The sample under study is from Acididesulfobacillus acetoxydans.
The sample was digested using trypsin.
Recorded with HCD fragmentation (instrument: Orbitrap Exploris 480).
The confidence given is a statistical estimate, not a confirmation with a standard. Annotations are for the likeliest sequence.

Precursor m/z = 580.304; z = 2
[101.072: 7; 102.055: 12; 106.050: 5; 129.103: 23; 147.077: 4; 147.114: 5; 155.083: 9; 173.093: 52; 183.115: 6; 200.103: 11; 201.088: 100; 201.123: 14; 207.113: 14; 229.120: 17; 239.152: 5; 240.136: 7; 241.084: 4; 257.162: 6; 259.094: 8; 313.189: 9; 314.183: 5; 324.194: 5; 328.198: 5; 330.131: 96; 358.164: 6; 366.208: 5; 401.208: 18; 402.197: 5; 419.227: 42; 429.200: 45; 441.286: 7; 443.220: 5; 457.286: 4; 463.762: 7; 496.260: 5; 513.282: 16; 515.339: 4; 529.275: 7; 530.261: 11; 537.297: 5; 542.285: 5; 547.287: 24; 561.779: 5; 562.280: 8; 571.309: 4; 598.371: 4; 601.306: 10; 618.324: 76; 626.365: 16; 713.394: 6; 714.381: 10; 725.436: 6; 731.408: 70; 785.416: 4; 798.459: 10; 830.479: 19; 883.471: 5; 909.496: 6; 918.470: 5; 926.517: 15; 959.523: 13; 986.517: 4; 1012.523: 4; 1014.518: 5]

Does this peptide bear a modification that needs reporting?
No.

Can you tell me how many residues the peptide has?
11 residues.

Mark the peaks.
106.050 → y1
419.227 → y4
547.287 → y5
618.324 → y6
731.408 → y7
366.208 → y7 2+
830.479 → y8
959.523 → y9
201.088 → b2
330.131 → b3
429.200 → b4
542.285 → b5
402.197 → y4-NH3
529.275 → y5-H2O
530.261 → y5-NH3
713.394 → y7-H2O
714.381 → y7-NH3
173.093 → a2
401.208 → a4
200.103 → int. AQ
201.123 → int. EV-CO
229.120 → int. EV
241.084 → int. EE-H2O
257.162 → int. QK
259.094 → int. EE
313.189 → int. IAQ
314.183 → int. QKG
328.198 → int. AQK
358.164 → int. EEV
441.286 → int. IAQK
101.072 → imm Q
102.055 → imm E

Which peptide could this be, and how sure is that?
AEEVIAQKGQS
Est. probability: 99%

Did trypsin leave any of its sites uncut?
Missed cleavage count: 1; located after K8.

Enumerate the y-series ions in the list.
y1, y4, y5, y6, y7, y8 and y9.